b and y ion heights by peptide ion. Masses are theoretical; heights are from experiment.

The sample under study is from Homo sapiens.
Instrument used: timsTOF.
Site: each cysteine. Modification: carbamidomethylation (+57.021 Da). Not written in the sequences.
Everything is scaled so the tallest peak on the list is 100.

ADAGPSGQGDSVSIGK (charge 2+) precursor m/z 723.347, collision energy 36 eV
317.218 46 y3+
404.250 51 y4+
499.215 15 b6+
503.319 37 y5+
590.351 100 y6+
705.378 35 y7+
762.399 34 y8+
856.343 52 b10+
890.458 40 y9+
943.375 8 b11+
947.479 35 y10+
1034.511 54 y11+
1131.564 35 y12+
1188.585 44 y13+
1242.560 39 b14+

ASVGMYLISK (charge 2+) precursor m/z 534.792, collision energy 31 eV
234.145 35 y2+
315.166 39 b4+
347.229 60 y3+
460.313 38 y4+
623.376 92 y5+
754.417 41 y6+
811.438 100 y7+
910.507 28 y8+
997.539 35 y9+

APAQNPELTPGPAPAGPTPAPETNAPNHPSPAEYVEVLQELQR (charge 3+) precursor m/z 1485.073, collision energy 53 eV
482.236 100 b5+
821.415 43 b8+
922.463 14 b9+
1014.558 80 y8+
1019.516 15 b10+
1244.627 54 b13+

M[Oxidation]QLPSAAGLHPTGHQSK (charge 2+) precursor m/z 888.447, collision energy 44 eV
276.101 64 b2+
389.185 100 b3+
556.284 27 y5+
573.270 32 b5+
754.384 26 y7+
891.443 55 y8+
1061.549 21 y10+
1387.708 6 y14+

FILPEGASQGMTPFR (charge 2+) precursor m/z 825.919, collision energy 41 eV
261.160 74 b2+
322.187 89 y2+
419.240 30 y3+
520.288 32 y4+
651.328 29 y5+
708.350 15 y6+
728.398 48 b7+
836.408 35 y7+
923.440 100 y8+
994.477 39 y9+
1051.499 54 y10+
1180.542 44 y11+
1277.594 95 y12+

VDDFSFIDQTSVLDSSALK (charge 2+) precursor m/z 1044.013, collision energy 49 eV
330.130 74 b3+
418.266 54 y4+
564.230 45 b5+
620.325 77 y6+
711.298 21 b6+
733.409 59 y7+
824.383 50 b7+
832.477 53 y8+
919.509 54 y9+
1020.557 100 y10+
1067.468 16 b9+
1148.616 11 y11+
1263.643 25 y12+
1354.616 31 b12+
1376.727 93 y13+
1523.795 57 y14+
1610.827 10 y15+

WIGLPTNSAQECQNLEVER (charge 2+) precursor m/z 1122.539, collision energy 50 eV
300.171 60 b2+
304.162 75 y2+
357.192 85 b3+
403.230 30 y3+
470.276 76 b4+
532.273 36 y4+
567.329 75 b5+
645.357 45 y5+
668.377 25 b6+
759.400 30 y6+
782.420 8 b7+
869.452 52 b8+
887.458 7 y7+
940.489 100 b9+
1047.489 61 y8+
1176.531 15 y9+
1304.590 7 y10+

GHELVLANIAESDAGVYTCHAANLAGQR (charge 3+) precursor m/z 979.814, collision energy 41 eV
324.130 63 b3+
431.236 100 y4+
437.214 7 b4+
536.283 44 b5+
649.367 52 b6+
675.338 78 b13++
720.404 24 b7+
729.400 78 y7+
947.531 60 b9+
995.955 65 y19++
1145.037 65 y22++
1201.579 54 y23++
1372.177 28 y26++

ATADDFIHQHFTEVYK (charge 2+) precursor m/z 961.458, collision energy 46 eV
310.176 89 y2+
409.245 46 y3+
538.287 35 y4+
734.336 68 b7+
786.403 54 y6+
871.394 48 b8+
923.462 30 y7+
999.453 100 b9+

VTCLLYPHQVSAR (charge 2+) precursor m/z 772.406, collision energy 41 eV
361.154 92 b3+
474.238 74 b4+
587.322 68 b5+
697.374 100 y6+
794.427 53 y7+
957.490 67 y8+

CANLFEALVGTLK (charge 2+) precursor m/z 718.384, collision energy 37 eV
346.118 71 b3+
361.245 67 y3+
418.266 25 y4+
459.202 84 b4+
517.334 91 y5+
606.270 48 b5+
630.419 42 y6+
701.456 36 y7+
735.313 45 b6+
806.350 55 b7+
830.498 82 y8+
919.434 30 b8+
977.567 100 y9+
1090.651 31 y10+
1204.694 41 y11+

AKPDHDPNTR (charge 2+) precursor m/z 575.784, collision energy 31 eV
487.262 82 y4+
602.289 72 y5+
664.305 100 b6+
739.348 41 y6+
854.375 88 y7+
951.428 73 y8+

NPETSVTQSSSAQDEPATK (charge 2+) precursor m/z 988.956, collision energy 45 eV
319.198 31 y3+
341.146 75 b3+
416.250 91 y4+
442.193 61 b4+
529.225 22 b5+
545.293 56 y5+
628.294 60 b6+
729.341 100 b7+
788.378 96 y7+
857.400 11 b8+
859.416 23 y8+
944.432 36 b9+
946.448 55 y9+
1031.464 26 b10+
1033.480 33 y10+
1118.496 27 b11+
1120.512 39 y11+
1189.533 41 b12+
1349.618 38 y13+

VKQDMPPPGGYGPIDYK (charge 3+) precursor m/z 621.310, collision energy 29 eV
310.176 10 y2+
398.705 56 b7++
425.203 24 y3+
602.297 91 b5+
630.817 100 y12++
635.340 49 y5+
692.361 79 y6+
699.349 63 b6+
1007.498 36 b10+
1066.520 66 y10+